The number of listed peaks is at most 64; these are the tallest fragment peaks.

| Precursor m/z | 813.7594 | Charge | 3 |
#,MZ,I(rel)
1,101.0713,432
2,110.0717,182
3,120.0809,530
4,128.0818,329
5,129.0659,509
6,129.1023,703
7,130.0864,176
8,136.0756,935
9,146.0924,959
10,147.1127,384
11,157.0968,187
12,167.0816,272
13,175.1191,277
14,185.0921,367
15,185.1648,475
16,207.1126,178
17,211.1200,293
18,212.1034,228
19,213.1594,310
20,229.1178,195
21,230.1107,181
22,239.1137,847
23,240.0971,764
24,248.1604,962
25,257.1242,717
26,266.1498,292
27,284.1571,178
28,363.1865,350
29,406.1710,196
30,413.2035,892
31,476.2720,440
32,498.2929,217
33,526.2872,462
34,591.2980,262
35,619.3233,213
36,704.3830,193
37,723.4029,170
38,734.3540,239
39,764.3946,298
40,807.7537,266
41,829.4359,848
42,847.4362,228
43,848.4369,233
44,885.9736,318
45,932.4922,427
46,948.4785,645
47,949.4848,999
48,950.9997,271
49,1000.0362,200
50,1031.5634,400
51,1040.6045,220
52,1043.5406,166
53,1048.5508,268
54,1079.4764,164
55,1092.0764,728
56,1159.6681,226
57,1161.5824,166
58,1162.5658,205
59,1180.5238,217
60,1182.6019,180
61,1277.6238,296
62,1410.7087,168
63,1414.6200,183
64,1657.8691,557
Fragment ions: 147.1127 -> y1; 248.1604 -> y2; 363.1865 -> y3; 476.2720 -> y4; 591.2980 -> y5; 704.3830 -> y6; 932.4922 -> y8; 1031.5634 -> y9; 723.4029 -> y13^2; 1657.8691 -> y15; 829.4359 -> y15^2; 885.9736 -> y16^2; 1000.0362 -> y18^2; 1043.5406 -> y19^2; 1092.0764 -> y20^2; 257.1242 -> b2; 129.1023 -> y1-H2O; 130.0864 -> y1-NH3; 239.1137 -> b2-H2O; 240.0971 -> b2-NH3; 764.3946 -> b7-H2O; 101.0713 -> a1; 807.7537 -> precursor-H2O^3; 157.0968 -> internal PS-CO; 167.0816 -> internal PS-H2O; 185.0921 -> internal PS; 229.1178 -> internal VE; 413.2035 -> internal PSVE; 526.2872 -> internal PSVEL
Peptide: QQPSVELPDSAQKVDILDIDTK
Conf.: near certain
Alternatives: none in contention
PTMs: none
Chemical formula: C105H175N27O39
Calculated monoisotopic mass: 2438.2540 Da
Precursor mass error: +1.0 ppm
Cleavages seen: 14 of 21
From protein: Protein amnionless (Amn, Q99JB7)
Position in protein: 420-441
Order not fixed by the main ion series: V5-E6, P8-D9, S10-K13, D15-I16
Probably co-isolated: DAYDNVTLDMELAR, 2+, precursor 813.38. Ions: 175.1191 -> y1; 619.3233 -> y5; 734.3540 -> y6; 847.4362 -> y7; 948.4785 -> y8

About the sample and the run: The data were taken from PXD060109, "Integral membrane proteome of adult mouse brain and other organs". The sample under study is from Mus musculus. Conditions of this sample: genotype: wild type; material: kidney; extract: integral membrane fraction (carbonate-extracted); time: adult. The digesting enzyme was trypsin.